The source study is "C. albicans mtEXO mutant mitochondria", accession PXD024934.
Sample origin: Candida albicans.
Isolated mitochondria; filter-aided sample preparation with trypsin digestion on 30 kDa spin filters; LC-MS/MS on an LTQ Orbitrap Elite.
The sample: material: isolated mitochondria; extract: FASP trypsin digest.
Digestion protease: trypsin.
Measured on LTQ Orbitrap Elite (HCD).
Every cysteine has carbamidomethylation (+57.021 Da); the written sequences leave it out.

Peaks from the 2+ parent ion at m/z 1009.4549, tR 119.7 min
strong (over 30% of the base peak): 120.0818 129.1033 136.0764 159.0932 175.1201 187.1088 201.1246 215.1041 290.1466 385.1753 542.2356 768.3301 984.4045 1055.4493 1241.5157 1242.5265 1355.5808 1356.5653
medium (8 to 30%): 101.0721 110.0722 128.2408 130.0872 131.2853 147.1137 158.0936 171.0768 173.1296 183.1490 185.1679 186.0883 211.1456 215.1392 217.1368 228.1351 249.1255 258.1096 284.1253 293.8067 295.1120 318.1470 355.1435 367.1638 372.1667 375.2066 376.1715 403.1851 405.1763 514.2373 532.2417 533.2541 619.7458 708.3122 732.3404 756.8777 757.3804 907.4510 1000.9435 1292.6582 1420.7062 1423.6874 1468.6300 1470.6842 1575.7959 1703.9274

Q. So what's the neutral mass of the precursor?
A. The neutral mass is 2016.895 Da, from (m/z − 1.00728) × 2.

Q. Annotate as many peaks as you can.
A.
| m/z | ion |
|---|---|
| 175.1201 | y1 |
| 290.1466 | y2 |
| 405.1763 | y3 |
| 542.2356 | y4 |
| 768.3301 | y6 |
| 984.4045 | y8 |
| 1055.4493 | y9 |
| 1241.5157 | y10 |
| 1355.5808 | y11 |
| 1468.6300 | y12 |
| 215.1041 | b2 |
| 403.1851 | b4 |
| 158.0936 | y1-NH3 |
| 284.1253 | b3-H2O |
| 385.1753 | b4-H2O |
| 532.2417 | b5-H2O |
| 187.1088 | a2 |
| 1000.9435 | prec-NH3++ |
| 228.1351 | internal LN |
| 249.1255 | internal TF |
| 372.1667 | internal NWA |
| 375.2066 | internal FLN |
| 110.0722 | imm(H) |
| 120.0818 | imm(F) |
| 159.0932 | imm(W) |
| 1242.5265 | y10 iso1 |

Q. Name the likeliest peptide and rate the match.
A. DVSTFLNWASEPEHDDR (very high, 99%)

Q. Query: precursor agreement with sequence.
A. The calculated value is m/z 1009.4480, and the resulting error is +6.9 ppm.